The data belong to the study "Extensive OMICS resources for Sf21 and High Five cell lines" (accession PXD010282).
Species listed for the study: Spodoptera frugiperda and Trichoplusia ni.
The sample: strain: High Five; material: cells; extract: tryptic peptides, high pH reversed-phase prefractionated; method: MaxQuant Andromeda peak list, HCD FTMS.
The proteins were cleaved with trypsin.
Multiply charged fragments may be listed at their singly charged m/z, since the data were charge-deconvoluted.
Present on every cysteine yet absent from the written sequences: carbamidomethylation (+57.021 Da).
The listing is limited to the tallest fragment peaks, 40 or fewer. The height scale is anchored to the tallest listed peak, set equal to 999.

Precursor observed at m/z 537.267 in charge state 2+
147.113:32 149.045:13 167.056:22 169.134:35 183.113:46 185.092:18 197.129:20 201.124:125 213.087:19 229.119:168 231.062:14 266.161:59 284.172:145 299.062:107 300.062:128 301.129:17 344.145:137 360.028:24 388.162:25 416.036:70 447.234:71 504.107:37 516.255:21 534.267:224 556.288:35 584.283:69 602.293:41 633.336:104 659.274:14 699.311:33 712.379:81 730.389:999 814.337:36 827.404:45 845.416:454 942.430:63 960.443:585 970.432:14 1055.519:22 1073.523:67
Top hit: IDDPVSYHK
Confidence: secure
Alternatives: none
Modifications: none; Calculated monoisotopic mass: 1072.5189 Da; Bond coverage: 8 of 8
Annotation: y1 (147.113), y2 (284.172), y3 (447.234), y4 (534.267), y5 (633.336), y6 (730.389), y7 (845.416), y8 (960.443), b2 (229.119), b3 (344.145), y2-H2O (266.161), y4-H2O (516.255), y6-H2O (712.379), y7-H2O (827.404), y8-H2O (942.430), a2 (201.124), parent (1073.523), int(PV-CO) (169.134), int(DP-CO) (185.092), int(PV) (197.129), int(DP) (213.087), int(DD) (231.062), int(YH) (301.129), int(SYH) (388.162), int(PVSYH) (584.283)